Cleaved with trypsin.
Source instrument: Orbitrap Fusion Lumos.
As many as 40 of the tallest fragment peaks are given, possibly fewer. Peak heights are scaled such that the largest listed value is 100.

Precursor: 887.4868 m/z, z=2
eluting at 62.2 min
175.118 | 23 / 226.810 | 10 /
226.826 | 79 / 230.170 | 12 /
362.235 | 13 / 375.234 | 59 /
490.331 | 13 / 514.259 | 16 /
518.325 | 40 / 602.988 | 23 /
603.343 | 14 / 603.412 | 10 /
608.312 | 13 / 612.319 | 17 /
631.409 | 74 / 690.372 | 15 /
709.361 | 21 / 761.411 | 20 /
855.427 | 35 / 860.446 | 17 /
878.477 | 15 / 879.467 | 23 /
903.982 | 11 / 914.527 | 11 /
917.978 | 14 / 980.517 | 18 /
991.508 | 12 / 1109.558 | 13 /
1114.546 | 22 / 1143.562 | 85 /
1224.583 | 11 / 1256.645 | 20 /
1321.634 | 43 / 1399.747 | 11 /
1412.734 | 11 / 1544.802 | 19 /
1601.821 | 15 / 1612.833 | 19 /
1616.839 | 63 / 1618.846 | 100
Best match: [+304.2071]-GGVLPGEQEIDTVR
P(correct): 99%
Modified residues: a TMTpro tag on the N-terminus
Formula: C70[13C]7H129N19[15N]2O26
Calculated monoisotopic mass: 1772.9593 Da
Residues whose order the peaks leave open: G2-V3, P5-E7, Q8-E9, I10-D11, T12-V13
Fragment matches:
m/z 1143.562: y10
m/z 631.409: b4
m/z 375.234: y3
m/z 518.325: b3
m/z 175.118: y1
m/z 1256.645: y11
m/z 860.446: y7
m/z 878.477: prec-18(2+)
m/z 603.343: y5
m/z 362.235: b1
m/z 490.331: a3
m/z 914.527: b7
m/z 1412.734: y13
m/z 1399.747: b11
m/z 603.412: a4
Probable co-eluting peptide: [+304.2071]-GAQEAHEAIRPAGNQFMDPDETGLTGTQFR (4+, m/z 887.93): y5 608.312, b4 690.372, y6 709.361, b5 761.411, y8 879.467, y9 980.517, y10 1109.558, y11 1224.583, y12 1321.634